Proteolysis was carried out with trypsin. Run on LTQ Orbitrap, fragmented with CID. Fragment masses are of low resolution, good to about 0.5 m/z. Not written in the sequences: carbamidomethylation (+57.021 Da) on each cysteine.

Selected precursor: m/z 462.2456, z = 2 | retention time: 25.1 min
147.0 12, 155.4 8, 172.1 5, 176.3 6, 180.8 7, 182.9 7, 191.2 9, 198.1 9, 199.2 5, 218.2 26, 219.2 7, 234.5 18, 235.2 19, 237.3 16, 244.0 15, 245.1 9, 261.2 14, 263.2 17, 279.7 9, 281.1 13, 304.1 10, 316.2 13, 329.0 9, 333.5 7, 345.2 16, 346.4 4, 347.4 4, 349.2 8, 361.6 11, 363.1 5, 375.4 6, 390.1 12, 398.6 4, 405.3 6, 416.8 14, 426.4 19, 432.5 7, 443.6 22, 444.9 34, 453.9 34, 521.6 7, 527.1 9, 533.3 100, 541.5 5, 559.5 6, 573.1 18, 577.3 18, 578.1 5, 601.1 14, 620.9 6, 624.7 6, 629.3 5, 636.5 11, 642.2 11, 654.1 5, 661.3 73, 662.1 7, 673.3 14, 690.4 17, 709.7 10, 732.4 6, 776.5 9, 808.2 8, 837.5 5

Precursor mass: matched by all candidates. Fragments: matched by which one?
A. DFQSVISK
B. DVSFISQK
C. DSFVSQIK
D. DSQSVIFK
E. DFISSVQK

Result: A, DFQSVISK. Counting the matched b and y ions gives 9 for A, 3 for B, 3 for C, 3 for D and 4 for E.

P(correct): 0.95
Assignments: 533.3 = y5+; 661.3 = y6+; 235.2 = a2+; 577.3 = b5+; 263.2 = b2+; 690.4 = b6+; 673.3 = b6-NH3+; 147.0 = y1+; 363.1 = a3+; 578.1 = b5+ M+1; 347.4 = y3+